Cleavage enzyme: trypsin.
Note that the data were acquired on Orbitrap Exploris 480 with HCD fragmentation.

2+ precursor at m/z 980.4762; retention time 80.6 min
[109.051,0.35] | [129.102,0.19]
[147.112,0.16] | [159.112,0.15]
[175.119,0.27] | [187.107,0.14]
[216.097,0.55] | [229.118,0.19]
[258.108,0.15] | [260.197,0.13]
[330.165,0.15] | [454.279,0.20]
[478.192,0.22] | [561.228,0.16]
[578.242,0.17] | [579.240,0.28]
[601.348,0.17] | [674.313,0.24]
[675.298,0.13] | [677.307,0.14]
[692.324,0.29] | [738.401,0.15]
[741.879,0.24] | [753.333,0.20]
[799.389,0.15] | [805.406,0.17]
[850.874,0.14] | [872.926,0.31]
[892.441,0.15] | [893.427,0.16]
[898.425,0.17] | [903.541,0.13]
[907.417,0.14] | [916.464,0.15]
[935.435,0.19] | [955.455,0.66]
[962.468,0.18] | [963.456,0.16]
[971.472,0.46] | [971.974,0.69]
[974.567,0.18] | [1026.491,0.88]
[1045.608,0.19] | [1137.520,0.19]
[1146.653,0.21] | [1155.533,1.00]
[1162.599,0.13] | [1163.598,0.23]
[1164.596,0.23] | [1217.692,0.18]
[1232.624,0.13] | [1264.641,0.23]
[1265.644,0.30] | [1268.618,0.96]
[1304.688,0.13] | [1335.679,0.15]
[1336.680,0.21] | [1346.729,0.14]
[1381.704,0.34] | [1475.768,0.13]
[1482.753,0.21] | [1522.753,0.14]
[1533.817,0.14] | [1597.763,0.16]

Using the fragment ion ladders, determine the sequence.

The precursor's neutral mass is 1958.938 Da, given m/z 980.4762 and charge 2+.

y series (read from the C-terminus; start 19.018, water plus a proton):
y1 147.112: +128.094 = K
y2 260.197: +113.085 = L/I
y4 454.279: +194.082 = a gap that could be G + H
y5 601.348: +147.069 = F
y6 738.401: +137.053 = H
y7 898.425: +160.024 = C(+57.02)
y8 955.455: +57.030 = G
y9 1026.491: +71.036 = A
y10 1155.533: +129.042 = E
y11 1268.618: +113.085 = L/I
y12 1381.704: +113.086 = L/I
y13 1482.753: +101.049 = T
y14 1597.763: +115.010 = D
Subtracting the last y ion from MH+: 362.18 = residues not identified by this step

Reading the b ions from the N-terminus, with a proton (1.007) as the start:
b2 216.097: +215.090 = a gap that could be N + T, or Q + S
b4 478.192: +262.095 = a gap that could be D + F, or M + M
b5 579.240: +101.048 = T
b6 692.324: +113.084 = L/I
b7 805.406: +113.082 = L/I

Given the precursor mass, the b ion at 216.097 and the y ion at 1597.763 break bonds that are 147.09 apart: F

The steps fix (215.090 Da)FDTLLEAGC[Carbamidomethyl]HF(194.082 Da)LK, where a mass stands for residues that they leave open. Read L as L or I.

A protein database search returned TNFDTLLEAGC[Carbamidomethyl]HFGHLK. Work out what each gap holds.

215.090 = TN (calculated 215.091)
194.082 = GH (calculated 194.080)
Peptide mass: 1958.931 Da (calculated).

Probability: 99%
Fragment annotation: y1 at 147.112 | y2 at 260.197 | y4 at 454.279 | y5 at 601.348 | y6 at 738.401 | y7 at 898.425 | y8 at 955.455 | y9 at 1026.491 | y10 at 1155.533 | y11 at 1268.618 | y12 at 1381.704 | y13 at 1482.753 | y13²⁺ at 741.879 | y14 at 1597.763 | y14²⁺ at 799.389 | y15²⁺ at 872.926 | b2 at 216.097 | b4 at 478.192 | b5 at 579.240 | b6 at 692.324 | b7 at 805.406 | b15²⁺ at 850.874 | b16²⁺ at 907.417 | y1-H2O at 129.102 | y10-H2O at 1137.520 | b5-H2O at 561.228 | b6-H2O at 674.313 | b6-NH3 at 675.298 | parent-H2O²⁺ at 971.472 | int. EAG at 258.108 | int. DTL at 330.165 | parent-H2O²⁺ 13C at 971.974